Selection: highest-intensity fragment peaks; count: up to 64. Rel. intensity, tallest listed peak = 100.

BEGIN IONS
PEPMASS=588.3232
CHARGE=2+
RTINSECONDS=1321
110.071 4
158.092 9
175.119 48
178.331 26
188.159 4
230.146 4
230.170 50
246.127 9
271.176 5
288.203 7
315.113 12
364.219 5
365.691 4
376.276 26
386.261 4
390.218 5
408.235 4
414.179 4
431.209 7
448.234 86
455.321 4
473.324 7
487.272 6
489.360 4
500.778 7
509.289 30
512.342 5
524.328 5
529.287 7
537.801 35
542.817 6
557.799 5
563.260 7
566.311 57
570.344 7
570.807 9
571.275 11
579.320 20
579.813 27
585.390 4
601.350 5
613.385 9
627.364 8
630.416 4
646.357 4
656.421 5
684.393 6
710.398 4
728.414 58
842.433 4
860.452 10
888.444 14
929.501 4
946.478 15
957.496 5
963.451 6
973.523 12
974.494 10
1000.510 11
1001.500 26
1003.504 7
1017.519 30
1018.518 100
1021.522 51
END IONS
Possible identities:
1. TGPK[TMT6plex]DC[Carbamidomethyl]LR [99%]
Modified residues: a TMT 6/10/11-plex tag on K4 and carbamidomethylation on C6 | Formula: C46[13C]4H87N14[15N]O15S | Monoisotopic mass: 1174.6331 Da | Error: -1.1 ppm | Share of listed intensity explained: 47% | Cleavages seen: 6 of 7 | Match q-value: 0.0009 | Protein match: Signal transducing adapter molecule 1 (STAM, Q92783) | Protein's organism: Homo sapiens | Observed mass: 1174.632 Da | Stretches of unproven order: P3-K4
Labelled peaks:
- 448.234: y3
- 728.414: b5
- 230.170: cleaved tag
- 175.119: y1
- 537.801: y7^2
- 509.289: y6^2
- 579.813: p-NH3^2
- 579.320: p-H2O^2
- 888.444: b6
- 860.452: a6
- 613.385: b4
- 158.092: y1-NH3
- 627.364: int(GPK[TMT6plex]D)
- 500.778: y6-NH3^2
- 563.260: y4
- 431.209: y3-NH3
- 529.287: y7-NH3^2
- 570.344: int(PK[TMT6plex]D)
- 288.203: y2
- 512.342: int(GPK[TMT6plex])
- 271.176: y2-NH3
- 585.390: a4
- 710.398: b5-H2O

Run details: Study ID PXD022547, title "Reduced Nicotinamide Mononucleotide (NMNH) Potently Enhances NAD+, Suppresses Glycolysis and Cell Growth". organism=Homo sapiens. Recorded for this sample: material: cultured cells. Protein digestion was performed with trypsin. Which instrument and fragmentation? Orbitrap Fusion Lumos and HCD.